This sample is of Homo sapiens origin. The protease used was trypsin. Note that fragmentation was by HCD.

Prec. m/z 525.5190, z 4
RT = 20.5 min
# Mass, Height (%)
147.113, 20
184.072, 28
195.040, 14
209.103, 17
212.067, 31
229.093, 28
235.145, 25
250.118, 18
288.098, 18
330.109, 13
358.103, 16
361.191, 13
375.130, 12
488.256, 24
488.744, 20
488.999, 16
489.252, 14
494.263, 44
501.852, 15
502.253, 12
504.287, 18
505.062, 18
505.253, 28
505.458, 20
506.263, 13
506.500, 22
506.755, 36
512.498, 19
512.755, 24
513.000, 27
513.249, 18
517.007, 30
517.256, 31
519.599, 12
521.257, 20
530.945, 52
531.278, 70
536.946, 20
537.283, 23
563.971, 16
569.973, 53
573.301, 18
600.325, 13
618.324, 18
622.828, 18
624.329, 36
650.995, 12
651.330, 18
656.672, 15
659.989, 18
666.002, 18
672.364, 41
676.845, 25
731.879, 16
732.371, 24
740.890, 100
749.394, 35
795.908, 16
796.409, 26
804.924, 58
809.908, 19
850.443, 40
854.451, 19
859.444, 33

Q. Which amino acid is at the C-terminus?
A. The residue is lysine (K).

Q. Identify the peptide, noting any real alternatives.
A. {"NNYVQHVRTHTGERPYK": "99%"}

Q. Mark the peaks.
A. y1 at 147.113, y6 at 749.394, y7 at 850.443, y10^2+ at 622.828, y11^2+ at 672.364, y12^2+ at 740.890, y13^2+ at 804.924, y13^3+ at 536.946, y14^2+ at 854.451, y14^3+ at 569.973, y15^3+ at 624.329, b2 at 229.093, b8^2+ at 506.263, y6-NH3 at 732.371, y12-H2O^2+ at 731.879, y13-NH3^2+ at 796.409, b2-NH3 at 212.067, b3-NH3 at 375.130, precursor-NH3^4+ at 521.257, y13^3+ M+1 at 537.283